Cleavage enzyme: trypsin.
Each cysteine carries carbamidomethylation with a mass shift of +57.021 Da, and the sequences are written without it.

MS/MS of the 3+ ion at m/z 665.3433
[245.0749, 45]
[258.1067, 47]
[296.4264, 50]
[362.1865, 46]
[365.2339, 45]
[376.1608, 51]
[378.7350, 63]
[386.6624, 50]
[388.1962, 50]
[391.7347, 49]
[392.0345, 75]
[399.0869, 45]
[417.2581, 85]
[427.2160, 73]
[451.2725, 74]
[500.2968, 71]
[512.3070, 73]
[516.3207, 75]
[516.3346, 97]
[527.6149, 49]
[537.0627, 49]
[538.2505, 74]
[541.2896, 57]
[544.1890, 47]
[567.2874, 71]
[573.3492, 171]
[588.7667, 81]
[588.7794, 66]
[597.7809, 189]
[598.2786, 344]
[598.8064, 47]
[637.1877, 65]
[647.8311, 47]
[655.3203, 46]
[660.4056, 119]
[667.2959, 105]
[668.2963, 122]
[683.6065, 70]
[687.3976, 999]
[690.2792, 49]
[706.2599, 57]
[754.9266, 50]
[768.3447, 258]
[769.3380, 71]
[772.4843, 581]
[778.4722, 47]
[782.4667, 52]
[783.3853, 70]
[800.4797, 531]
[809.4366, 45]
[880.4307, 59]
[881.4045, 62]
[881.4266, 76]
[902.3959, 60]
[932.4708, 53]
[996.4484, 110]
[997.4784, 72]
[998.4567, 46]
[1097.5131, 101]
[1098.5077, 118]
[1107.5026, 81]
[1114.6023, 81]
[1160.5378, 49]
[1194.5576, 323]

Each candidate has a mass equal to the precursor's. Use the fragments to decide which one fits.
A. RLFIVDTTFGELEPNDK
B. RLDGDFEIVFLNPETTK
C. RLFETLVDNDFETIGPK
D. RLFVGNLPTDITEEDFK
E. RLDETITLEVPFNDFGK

Answer: D
b and y ions matched to peaks: 1 for A, 0 for B, 1 for C, 13 for D and 0 for E.

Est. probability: 0.99
Marked peaks: y6-17^2 (376.1608), b7-18^2 (391.7347), b3 (417.2581), b4 (516.3346), y4 (538.2505), b5 (573.3492), y10-18^2 (588.7794), y10^2 (597.7809), y5 (667.2959), b6 (687.3976), y6 (768.3447), a7 (772.4843), b7-18 (782.4667), b7 (800.4797), y7 (881.4266), y8 (996.4484), y9 (1097.5131), y9 13C (1098.5077), y10 (1194.5576)